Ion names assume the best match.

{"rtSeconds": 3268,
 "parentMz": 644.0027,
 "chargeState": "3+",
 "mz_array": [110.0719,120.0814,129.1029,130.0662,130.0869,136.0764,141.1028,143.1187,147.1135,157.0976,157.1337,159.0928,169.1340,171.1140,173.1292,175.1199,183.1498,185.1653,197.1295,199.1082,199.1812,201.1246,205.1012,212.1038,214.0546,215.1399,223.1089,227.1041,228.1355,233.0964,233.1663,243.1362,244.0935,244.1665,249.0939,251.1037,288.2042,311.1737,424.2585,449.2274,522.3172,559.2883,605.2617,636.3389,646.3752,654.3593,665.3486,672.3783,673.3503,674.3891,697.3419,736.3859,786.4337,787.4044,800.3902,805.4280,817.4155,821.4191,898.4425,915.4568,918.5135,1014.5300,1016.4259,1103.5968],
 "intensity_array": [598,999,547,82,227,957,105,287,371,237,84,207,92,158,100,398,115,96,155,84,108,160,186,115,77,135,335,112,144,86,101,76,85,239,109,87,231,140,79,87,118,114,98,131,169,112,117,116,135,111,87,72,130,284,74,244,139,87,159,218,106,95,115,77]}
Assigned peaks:
147.1135 → y1
244.1665 → y2
559.2883 → y5
672.3783 → y6
787.4044 → y7
915.4568 → y8
1014.5300 → y9
212.1038 → b2
311.1737 → b3
424.2585 → b4
817.4155 → b7
129.1029 → y1-H2O
130.0869 → y1-NH3
654.3593 → y6-H2O
898.4425 → y8-NH3
449.2274 → y8-H2O++
636.3389 → b6-H2O
800.3902 → b7-NH3
136.0764 → Imm-Y
Rank 1: NPVLTEYVVQDLNSNPK
How sure: near certain
Mods: none | Calculated monoisotopic mass: 1928.9844 Da | Error: +1.0 ppm | Intensity explained: 36% | Order not fixed by the main ion series: N1-P2, T5-Y7, N13-N15

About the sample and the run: Proteolysis was carried out with trypsin. Fragment ions were generated by HCD.